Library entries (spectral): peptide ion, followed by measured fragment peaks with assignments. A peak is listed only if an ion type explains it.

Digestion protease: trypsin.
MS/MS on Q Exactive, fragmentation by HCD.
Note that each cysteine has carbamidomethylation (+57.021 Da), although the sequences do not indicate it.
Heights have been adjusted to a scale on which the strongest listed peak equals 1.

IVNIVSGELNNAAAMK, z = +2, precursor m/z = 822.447
327.203 1.00 (b3)
213.160 0.40 (b2)
185.165 0.35 (a2)
1105.532 0.30 (y11)
1204.600 0.24 (y12)
214.119 0.20 (AAA internal)
129.103 0.16 (y1-H2O)
147.113 0.15 (y1)
440.287 0.15 (b4)
1018.499 0.14 (y10)
412.292 0.13 (a4)
420.227 0.12 (y4)
719.350 0.10 (y7)
349.191 0.09 (y3)
832.437 0.08 (y8)
130.087 0.08 (y1-NH3)
491.263 0.07 (y5)
605.308 0.07 (y6)
278.154 0.07 (y2)
Posterior probability: 99%

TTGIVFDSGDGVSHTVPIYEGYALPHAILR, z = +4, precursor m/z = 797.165
706.437 1.00 (y6)
242.114 0.36 (b3-H2O)
1110.644 0.28 (y10)
890.559 0.25 (y8)
1612.889 0.21 (y14)
819.521 0.20 (y7)
260.125 0.20 (b3)
345.214 0.19 (a4)
1239.688 0.16 (y11)
1402.752 0.15 (y12)
353.722 0.14 (y6 2+)
472.325 0.11 (y4)
373.209 0.11 (b4)
1053.622 0.10 (y9)
305.196 0.10 (y5 2+)
350.135 0.09 (FDS internal)
235.119 0.09 (PH internal)
219.150 0.08 (VF-CO internal)
609.384 0.07 (y5)
293.114 0.06 (YE internal)
503.251 0.05 (PIYE internal)
270.182 0.05 (GIV internal)
272.161 0.05 (TGI internal)
689.411 0.04 (y6-NH3)
560.273 0.04 (PIYEG internal)
401.288 0.04 (y3)
292.130 0.04 (GYA internal)
288.203 0.04 (y2)
454.267 0.04 (b5-H2O)
355.198 0.03 (b4-H2O)
419.241 0.03 (ALPH internal)
308.136 0.03 (SHT-H2O internal)
263.103 0.03 (FD internal)
806.948 0.03 (y14 2+)
532.325 0.03 (PHAIL internal)
235.108 0.03 (YA internal)
265.119 0.03 (YE-CO internal)
225.098 0.03 (SH internal)
472.278 0.03 (b5)
306.157 0.03 (PHA internal)
362.172 0.02 (VFD internal)
247.144 0.02 (VF internal)
326.147 0.02 (SHT internal)
Posterior probability: 99%

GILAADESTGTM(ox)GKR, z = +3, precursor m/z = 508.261
143.118 1.00 (a2)
175.119 0.69 (y1)
789.417 0.34 (y8-CH4SO)
171.113 0.25 (b2)
601.343 0.18 (y6-CH4SO)
702.390 0.18 (y7-CH4SO)
665.341 0.18 (y6)
853.419 0.17 (y8)
766.388 0.16 (y7)
258.109 0.13 (AAD internal)
918.466 0.11 (y9-CH4SO)
284.197 0.11 (b3)
158.093 0.10 (y1-NH3)
1104.531 0.08 (y11-CH4SO)
549.248 0.08 (y10 2+)
584.768 0.08 (y11 2+)
360.235 0.08 (y3)
316.114 0.07 (ADE internal)
517.248 0.07 (y10-CH4SO 2+)
620.285 0.07 (y12 2+)
Posterior probability: 90%

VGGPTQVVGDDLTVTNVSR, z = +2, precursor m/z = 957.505
1176.586 1.00 (y11)
1275.656 0.98 (y12)
1374.725 0.42 (y13)
889.508 0.31 (y8)
1004.537 0.28 (y9)
576.311 0.23 (y5)
175.119 0.23 (y1)
327.167 0.21 (PTQ internal)
1119.570 0.17 (y10)
428.251 0.15 (TQVV internal)
540.279 0.13 (b6)
228.134 0.13 (QV internal)
171.113 0.12 (PT-CO internal)
639.346 0.12 (b7)
776.426 0.12 (y7)
394.209 0.11 (b5-H2O)
523.253 0.11 (b6-NH3)
522.269 0.11 (b6-H2O)
621.334 0.11 (b7-H2O)
181.097 0.10 (PT-H2O internal)
313.151 0.10 (GGPT internal)
1485.761 0.09 (y14-NH3)
426.235 0.09 (PTQV internal)
256.129 0.09 (GPT internal)
309.155 0.08 (PTQ-H2O internal)
262.151 0.08 (y2)
199.108 0.08 (PT internal)
1158.572 0.08 (y11-H2O)
238.119 0.08 (GPT-H2O internal)
212.103 0.08 (GGP internal)
230.114 0.07 (TQ internal)
197.128 0.07 (LT-H2O internal)
1502.773 0.07 (y14)
675.381 0.07 (y6)
559.284 0.06 (y5-NH3)
201.124 0.06 (TV internal)
1603.833 0.06 (y15)
215.139 0.06 (LT internal)
157.097 0.05 (b2)
Posterior probability: 99%

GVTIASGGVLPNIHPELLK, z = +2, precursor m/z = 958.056
1060.617 1.00 (y9)
258.145 0.87 (b3)
599.377 0.76 (y5)
240.134 0.61 (b3-H2O)
1473.848 0.52 (y14)
187.144 0.44 (TI-CO internal)
1544.888 0.38 (y15)
462.247 0.37 (PNIH internal)
736.440 0.32 (y6)
340.187 0.28 (PEL internal)
215.139 0.28 (TI internal)
1173.701 0.27 (y10)
325.187 0.26 (LPN internal)
147.113 0.25 (y1)
157.097 0.23 (b2)
353.219 0.22 (b4-H2O)
201.123 0.21 (VT internal)
212.103 0.20 (PN internal)
1386.810 0.18 (y13)
1329.792 0.15 (y12)
227.103 0.15 (PE internal)
718.427 0.15 (y6-H2O)
286.176 0.14 (TIA internal)
214.119 0.12 (GGV internal)
197.129 0.12 (TI-H2O internal)
159.077 0.12 (AS internal)
185.129 0.11 (IA internal)
371.230 0.11 (b4)
1272.774 0.11 (y11)
173.128 0.11 (VT-CO internal)
453.273 0.09 (PELL internal)
529.304 0.09 (b6)
Posterior probability: 99%